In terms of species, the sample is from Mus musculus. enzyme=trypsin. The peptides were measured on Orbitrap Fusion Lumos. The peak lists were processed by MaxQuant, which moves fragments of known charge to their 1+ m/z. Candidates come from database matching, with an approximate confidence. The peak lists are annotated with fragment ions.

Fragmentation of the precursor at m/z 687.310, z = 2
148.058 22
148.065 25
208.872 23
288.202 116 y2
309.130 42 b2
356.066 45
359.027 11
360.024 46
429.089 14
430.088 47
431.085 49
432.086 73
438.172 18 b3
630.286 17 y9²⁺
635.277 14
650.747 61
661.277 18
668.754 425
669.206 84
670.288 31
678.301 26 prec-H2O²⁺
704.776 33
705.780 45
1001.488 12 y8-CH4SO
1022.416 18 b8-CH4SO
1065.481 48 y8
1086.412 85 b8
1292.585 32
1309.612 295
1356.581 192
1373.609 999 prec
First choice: NH[+57.0215]EEEM[+15.9949]KDLR
Certainty: less likely, 35%